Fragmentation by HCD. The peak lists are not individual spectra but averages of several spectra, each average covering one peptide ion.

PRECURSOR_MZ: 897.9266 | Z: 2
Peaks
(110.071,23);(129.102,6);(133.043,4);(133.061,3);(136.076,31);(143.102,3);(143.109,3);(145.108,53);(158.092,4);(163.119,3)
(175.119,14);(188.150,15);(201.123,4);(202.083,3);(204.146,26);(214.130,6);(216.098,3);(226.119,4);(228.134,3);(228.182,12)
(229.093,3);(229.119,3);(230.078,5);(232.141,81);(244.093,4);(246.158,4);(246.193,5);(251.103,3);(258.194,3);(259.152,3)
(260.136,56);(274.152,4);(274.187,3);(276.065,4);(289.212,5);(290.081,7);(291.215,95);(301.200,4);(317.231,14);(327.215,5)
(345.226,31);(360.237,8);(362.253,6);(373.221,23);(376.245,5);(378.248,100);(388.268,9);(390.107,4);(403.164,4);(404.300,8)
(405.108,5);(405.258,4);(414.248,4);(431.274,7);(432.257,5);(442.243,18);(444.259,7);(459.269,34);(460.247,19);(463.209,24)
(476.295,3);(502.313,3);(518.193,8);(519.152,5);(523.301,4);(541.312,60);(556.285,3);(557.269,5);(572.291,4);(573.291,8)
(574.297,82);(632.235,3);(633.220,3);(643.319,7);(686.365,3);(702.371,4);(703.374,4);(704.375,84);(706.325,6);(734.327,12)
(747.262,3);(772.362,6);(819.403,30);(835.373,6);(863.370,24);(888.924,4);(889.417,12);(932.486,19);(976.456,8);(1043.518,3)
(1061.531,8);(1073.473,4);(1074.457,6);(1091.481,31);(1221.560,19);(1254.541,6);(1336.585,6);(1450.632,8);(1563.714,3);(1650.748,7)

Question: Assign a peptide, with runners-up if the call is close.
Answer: [+144.1021]-SINDC[+57.0215]ELDYYSK[+144.1021], probability 0.99

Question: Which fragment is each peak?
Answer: 291.215 is y1 | 378.248 is y2 | 541.312 is y3 | 704.375 is y4 | 819.403 is y5 | 932.486 is y6 | 1061.531 is y7 | 1221.560 is y8 | 1336.585 is y9 | 1450.632 is y10 | 1563.714 is y11 | 232.141 is b1 | 345.226 is b2 | 459.269 is b3 | 574.297 is b4 | 734.327 is b5 | 863.370 is b6 | 976.456 is b7 | 1091.481 is b8 | 1254.541 is b9 | 274.187 is y1-NH3 | 360.237 is y2-H2O | 523.301 is y3-H2O | 686.365 is y4-H2O | 1043.518 is y7-H2O | 327.215 is b2-H2O | 442.243 is b3-NH3 | 556.285 is b4-H2O | 557.269 is b4-NH3 | 1073.473 is b8-H2O | 1074.457 is b8-NH3 | 204.146 is a1 | 317.231 is a2 | 431.274 is a3 | 706.325 is a5 | 835.373 is a6 | 888.924 is prec-H2O(2+) | 889.417 is prec-NH3(2+) | 201.123 is int LD-CO | 202.083 is int ND-CO | 228.134 is int IN | 229.119 is int LD | 230.078 is int ND | 251.103 is int YS | 276.065 is int DC[+57.0215] | 290.081 is int C[+57.0215]E | 390.107 is int NDC[+57.0215] | 403.164 is int C[+57.0215]EL | 405.108 is int DC[+57.0215]E | 518.193 is int DC[+57.0215]EL | 519.152 is int NDC[+57.0215]E | 133.043 is imm. C(cam) | 136.076 is imm. Y | 145.108 is whole tag

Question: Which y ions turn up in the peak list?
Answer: y1, y2, y3, y4, y5, y6, y7, y8, y9, y10 and y11.

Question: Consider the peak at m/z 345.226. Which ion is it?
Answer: Ion b2 is the peak at m/z 345.226: the first 2 residues (SI), charge 1+.

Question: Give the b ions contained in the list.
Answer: b1, b2, b3, b4, b5, b6, b7, b8 and b9.